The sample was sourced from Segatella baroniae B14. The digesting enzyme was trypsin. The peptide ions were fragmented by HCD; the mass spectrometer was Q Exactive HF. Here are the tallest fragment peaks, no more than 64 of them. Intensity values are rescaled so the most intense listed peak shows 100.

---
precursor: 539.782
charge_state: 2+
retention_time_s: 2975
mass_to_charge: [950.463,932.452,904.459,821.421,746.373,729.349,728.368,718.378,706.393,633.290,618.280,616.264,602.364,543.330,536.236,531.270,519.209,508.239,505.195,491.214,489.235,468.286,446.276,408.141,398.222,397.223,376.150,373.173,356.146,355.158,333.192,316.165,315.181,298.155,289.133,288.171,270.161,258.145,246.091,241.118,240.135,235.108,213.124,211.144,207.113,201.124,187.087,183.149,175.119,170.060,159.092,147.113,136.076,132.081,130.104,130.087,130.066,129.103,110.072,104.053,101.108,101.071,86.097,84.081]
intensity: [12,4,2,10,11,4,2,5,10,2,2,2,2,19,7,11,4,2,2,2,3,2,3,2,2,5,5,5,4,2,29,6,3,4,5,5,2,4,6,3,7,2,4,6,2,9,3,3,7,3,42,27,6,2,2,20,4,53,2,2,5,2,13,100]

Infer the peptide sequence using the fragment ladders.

Converting the precursor at m/z 539.782 (2+) to neutral mass gives 1077.549 Da.

y series (read from the C-terminus; start 19.018, water plus a proton):
y1 147.113: +128.095 = K
y2 333.192: +186.079 = W
y3 446.276: +113.084 = L/I
y4 543.330: +97.054 = P
y5 706.393: +163.063 = Y
y6 821.421: +115.028 = D
y7 950.463: +129.042 = E
MH+ minus the last y ion: 128.09 = K

Beginning at a proton (1.007), read the b ions from the N-terminus:
b2 258.145: +257.138 = a gap, perhaps E + K, or R + T
b3 373.173: +115.028 = D
b4 536.236: +163.063 = Y
b5 633.290: +97.054 = P
b6 746.373: +113.083 = L/I
b7 932.452: +186.079 = W
Remainder from the last b ion to MH+ minus water: 128.09 = K

Result: KEDYPLWK, 1077.549 Da (calculated). Telling L from I takes more than these masses.

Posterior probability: 99%
Explained peaks: 84.081: immonium K-NH3, 86.097: immonium L/I, 101.108: a_1, 129.103: y_1-H2O, 130.087: y_1-NH3, 136.076: immonium Y, 147.113: y_1, 159.092: immonium W, 183.149: internal-PL-CO, 211.144: internal-PL, 240.135: b_2-H2O, 241.118: b_2-NH3, 258.145: b_2, 315.181: y_2-H2O, 316.165: y_2-NH3, 333.192: y_2, 355.158: b_3-H2O, 356.146: b_3-NH3, 373.173: b_3, 376.150: internal-DYP, 397.223: internal-PLW, 408.141: internal-EDY, 446.276: y_3, 489.235: internal-DYPL, 505.195: internal-EDYP, 508.239: a_4, 519.209: b_4-NH3, 531.270: p-NH3++, 536.236: b_4, 543.330: y_4, 616.264: b_5-NH3, 633.290: b_5, 706.393: y_5, 718.378: a_6, 728.368: b_6-H2O, 729.349: b_6-NH3, 746.373: b_6, 821.421: y_6, 904.459: a_7, 932.452: b_7, 950.463: y_7